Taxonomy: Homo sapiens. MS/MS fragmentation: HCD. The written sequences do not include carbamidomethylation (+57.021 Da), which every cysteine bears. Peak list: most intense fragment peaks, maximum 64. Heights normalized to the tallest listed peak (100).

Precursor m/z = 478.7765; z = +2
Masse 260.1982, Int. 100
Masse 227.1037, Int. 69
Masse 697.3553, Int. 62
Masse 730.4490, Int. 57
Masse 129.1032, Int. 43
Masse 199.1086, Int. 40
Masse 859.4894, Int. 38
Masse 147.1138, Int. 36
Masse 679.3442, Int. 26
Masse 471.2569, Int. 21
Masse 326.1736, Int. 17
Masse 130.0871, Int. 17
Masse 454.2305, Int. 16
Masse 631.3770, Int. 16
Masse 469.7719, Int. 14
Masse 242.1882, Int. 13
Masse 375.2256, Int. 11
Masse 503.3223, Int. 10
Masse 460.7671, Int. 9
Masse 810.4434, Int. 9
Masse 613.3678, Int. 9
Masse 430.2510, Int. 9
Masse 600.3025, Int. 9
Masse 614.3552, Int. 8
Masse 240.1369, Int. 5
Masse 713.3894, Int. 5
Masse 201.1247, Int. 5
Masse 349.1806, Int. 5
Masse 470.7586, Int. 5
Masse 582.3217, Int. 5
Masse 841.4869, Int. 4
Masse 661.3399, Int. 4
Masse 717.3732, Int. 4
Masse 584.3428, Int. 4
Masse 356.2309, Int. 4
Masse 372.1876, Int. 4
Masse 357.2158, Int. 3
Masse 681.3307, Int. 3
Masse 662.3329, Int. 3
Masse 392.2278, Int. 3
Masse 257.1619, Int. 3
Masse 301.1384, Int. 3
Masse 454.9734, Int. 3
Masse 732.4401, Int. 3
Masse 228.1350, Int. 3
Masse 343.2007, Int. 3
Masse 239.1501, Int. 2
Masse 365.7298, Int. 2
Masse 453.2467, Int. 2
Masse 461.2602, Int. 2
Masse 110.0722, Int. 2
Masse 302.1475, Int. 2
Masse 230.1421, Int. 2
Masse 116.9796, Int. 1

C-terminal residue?
Lysine, symbol K.

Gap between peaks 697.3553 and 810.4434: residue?
The distance between the peaks is 113.0881, which fits the residue mass of leucine or isoleucine (L/I), 113.0841.

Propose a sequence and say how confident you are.
PEVQKDIK
Conf.: 99%
Next best: nothing close

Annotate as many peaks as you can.
129.10: y1-18, 130.09: y1-17, 147.11: y1, 199.11: a2, 227.10: b2, 228.14: VQ internal, 242.19: y2-18, 257.16: QK internal, 260.20: y2, 326.17: b3, 349.18: b6(2+), 356.23: VQK internal, 357.22: y3-18, 365.73: y6(2+), 372.19: QKD internal, 375.23: y3, 430.25: y7(2+), 454.23: b4, 469.77: precursor-18(2+), 471.26: VQKD internal, 503.32: y4, 582.32: b5, 613.37: y5-18, 614.36: y5-17, 631.38: y5, 679.34: b6-18, 697.36: b6, 730.45: y6, 810.44: b7, 841.49: y7-18, 859.49: y7

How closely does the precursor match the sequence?
Against the calculated m/z of 478.7742, the error is +4.8 ppm.